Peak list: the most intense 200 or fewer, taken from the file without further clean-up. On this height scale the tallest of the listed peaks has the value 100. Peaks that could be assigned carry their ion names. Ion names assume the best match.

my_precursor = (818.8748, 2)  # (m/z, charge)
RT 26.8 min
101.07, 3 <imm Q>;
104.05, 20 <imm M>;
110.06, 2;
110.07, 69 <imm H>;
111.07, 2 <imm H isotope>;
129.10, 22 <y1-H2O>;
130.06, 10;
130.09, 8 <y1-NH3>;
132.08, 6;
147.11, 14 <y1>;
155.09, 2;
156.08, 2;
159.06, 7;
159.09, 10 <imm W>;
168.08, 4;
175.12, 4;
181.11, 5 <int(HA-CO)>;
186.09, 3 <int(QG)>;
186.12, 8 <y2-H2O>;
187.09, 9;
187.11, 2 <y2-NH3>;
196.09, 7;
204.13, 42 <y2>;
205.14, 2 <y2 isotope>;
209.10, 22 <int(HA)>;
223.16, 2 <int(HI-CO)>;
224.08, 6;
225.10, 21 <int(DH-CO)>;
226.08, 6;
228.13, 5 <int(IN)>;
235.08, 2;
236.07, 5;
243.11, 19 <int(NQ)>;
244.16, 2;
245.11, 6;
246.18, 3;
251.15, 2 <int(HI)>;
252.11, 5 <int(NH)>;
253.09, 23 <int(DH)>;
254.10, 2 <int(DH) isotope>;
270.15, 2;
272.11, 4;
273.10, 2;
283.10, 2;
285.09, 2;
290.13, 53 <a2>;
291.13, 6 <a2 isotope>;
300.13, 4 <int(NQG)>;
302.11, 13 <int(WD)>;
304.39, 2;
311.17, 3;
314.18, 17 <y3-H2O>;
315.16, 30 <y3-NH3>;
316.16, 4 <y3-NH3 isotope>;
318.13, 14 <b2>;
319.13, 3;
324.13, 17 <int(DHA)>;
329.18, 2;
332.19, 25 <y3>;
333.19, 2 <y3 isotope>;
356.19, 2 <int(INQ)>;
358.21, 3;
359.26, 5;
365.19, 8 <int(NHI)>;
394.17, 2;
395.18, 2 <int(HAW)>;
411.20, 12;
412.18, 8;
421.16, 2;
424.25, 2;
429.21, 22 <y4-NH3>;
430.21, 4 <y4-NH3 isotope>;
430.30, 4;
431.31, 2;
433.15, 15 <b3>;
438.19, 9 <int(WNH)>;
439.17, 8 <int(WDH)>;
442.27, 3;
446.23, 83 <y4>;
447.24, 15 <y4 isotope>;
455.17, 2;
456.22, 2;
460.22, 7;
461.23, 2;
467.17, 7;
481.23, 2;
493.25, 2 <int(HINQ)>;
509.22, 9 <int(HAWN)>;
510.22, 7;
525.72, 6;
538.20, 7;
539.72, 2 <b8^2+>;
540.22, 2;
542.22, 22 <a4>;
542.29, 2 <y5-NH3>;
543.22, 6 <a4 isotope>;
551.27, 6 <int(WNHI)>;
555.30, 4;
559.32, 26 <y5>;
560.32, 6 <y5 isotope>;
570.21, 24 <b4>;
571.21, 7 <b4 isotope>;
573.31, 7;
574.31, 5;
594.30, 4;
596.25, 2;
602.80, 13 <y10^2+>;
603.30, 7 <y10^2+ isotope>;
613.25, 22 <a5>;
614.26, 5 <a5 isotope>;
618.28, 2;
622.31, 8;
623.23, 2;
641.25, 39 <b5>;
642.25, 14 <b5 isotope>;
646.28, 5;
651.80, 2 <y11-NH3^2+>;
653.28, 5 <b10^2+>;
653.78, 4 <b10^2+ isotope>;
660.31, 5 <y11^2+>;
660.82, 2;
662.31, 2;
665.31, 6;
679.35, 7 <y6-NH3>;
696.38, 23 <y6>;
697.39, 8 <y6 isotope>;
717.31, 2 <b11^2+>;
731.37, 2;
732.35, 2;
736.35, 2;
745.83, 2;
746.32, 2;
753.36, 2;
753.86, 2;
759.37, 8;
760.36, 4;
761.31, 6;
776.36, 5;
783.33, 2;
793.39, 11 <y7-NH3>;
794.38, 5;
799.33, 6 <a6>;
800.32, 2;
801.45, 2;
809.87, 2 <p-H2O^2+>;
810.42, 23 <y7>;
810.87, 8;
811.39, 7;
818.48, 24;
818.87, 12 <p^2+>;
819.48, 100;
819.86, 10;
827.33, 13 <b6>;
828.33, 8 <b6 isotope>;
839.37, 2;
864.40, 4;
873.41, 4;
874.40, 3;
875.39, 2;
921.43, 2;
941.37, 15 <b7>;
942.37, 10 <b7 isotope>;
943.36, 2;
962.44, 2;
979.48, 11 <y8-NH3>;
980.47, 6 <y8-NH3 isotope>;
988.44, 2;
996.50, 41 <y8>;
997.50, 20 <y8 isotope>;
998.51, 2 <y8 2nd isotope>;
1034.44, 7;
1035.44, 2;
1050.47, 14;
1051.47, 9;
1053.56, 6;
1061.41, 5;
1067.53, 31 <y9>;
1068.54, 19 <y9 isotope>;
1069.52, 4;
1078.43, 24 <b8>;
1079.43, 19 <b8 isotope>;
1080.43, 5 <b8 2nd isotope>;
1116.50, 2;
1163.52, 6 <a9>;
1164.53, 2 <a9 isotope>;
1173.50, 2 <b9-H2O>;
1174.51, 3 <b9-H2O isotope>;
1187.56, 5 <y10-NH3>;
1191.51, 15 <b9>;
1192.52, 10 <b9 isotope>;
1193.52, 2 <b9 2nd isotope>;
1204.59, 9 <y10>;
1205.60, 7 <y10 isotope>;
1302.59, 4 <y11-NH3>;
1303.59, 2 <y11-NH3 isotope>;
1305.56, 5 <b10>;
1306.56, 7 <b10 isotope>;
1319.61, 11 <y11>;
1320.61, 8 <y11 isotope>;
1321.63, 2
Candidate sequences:
1) MWDHAWNHINQGK | almost certain
Precursor mass error: -0.9 ppm
From protein: Uncharacterized protein (PCOR1329_LOCUS11393, A0ABN9QIN9)
Position in protein: 90-102

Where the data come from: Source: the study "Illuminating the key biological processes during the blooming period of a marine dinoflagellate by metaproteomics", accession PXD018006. The biological material was derived from Prorocentrum donghaiense. Metaproteomic comparison of field-collected cells of the bloom-forming marine dinoflagellate Prorocentrum donghaiense at non-bloom, mid-bloom and late-bloom stages, asking how high biomass growth is sustained under low CO2 and inorganic nutrients. The deposited runs appear to be high-pH fractions of peptide samples. Sample details: material: cells (field phytoplankton); setting: coastal sea, dinoflagellate bloom area; extract: tryptic peptides, high-pH reversed-phase fraction. The proteins were cleaved with trypsin. Recorded with HCD fragmentation (instrument: Q Exactive HF).